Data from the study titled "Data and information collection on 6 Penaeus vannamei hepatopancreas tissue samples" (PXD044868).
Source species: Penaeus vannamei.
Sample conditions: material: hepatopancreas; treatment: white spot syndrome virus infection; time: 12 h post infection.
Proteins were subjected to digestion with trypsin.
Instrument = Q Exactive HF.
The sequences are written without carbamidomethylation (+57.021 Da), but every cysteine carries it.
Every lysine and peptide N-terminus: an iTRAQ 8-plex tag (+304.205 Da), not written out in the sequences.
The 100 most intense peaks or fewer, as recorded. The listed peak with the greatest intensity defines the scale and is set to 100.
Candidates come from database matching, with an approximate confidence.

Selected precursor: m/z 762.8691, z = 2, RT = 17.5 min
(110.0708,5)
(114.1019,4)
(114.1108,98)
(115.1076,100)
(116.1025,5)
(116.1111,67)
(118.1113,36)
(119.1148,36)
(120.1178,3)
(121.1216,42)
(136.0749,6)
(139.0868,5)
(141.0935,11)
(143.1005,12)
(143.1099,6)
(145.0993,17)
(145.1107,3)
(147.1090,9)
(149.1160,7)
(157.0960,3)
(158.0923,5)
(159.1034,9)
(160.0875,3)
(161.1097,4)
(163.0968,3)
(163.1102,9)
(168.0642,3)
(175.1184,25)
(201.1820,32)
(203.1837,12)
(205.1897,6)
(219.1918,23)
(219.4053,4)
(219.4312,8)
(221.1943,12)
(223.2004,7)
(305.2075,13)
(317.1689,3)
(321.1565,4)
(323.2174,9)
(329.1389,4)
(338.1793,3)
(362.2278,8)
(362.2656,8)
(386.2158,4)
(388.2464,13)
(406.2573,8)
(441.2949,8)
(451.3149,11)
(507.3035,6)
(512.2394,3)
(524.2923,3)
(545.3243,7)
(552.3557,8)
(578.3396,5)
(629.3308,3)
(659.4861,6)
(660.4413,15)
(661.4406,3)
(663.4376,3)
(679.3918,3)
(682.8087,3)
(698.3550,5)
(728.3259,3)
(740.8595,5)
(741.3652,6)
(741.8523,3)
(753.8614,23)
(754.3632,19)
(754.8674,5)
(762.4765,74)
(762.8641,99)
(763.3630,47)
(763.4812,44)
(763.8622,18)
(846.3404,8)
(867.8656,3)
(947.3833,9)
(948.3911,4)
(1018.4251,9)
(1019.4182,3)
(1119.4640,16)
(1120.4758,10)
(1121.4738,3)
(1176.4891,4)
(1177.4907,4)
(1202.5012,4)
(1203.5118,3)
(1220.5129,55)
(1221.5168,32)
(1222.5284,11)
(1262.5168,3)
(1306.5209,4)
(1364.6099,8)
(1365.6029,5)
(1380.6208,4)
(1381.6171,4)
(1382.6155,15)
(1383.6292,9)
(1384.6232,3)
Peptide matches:
- TTATSCSSSYR: 0.99
Precursor mass error: +2.9 ppm
Backbone bonds with an ion: 7 of 10
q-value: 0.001
Organism: Penaeus vannamei
Observed mass: 1523.724 Da
Annotation: 114.1019: tag reporter | 114.1108: tag reporter | 115.1076: tag reporter | 116.1025: tag reporter | 116.1111: tag reporter | 118.1113: tag reporter | 119.1148: tag reporter | 120.1178: tag reporter | 121.1216: tag reporter | 136.0749: Imm-Y | 158.0923: y1-NH3 | 175.1184: y1 | 321.1565: y2-NH3 | 338.1793: y2 | 406.2573: b1 | 507.3035: b2 | 512.2394: y4 | 578.3396: b3 | 679.3918: b4 | 753.8614: prec-H2O++ | 754.3632: prec-H2O++ M+1 | 754.8674: prec-H2O++ M+2 | 762.8641: prec++ | 763.3630: prec++ M+1 | 763.8622: prec++ M+2 | 846.3404: y7 | 947.3833: y8 | 948.3911: y8 M+1 | 1018.4251: y9 | 1119.4640: y10 | 1120.4758: y10 M+1 | 1121.4738: y10 M+2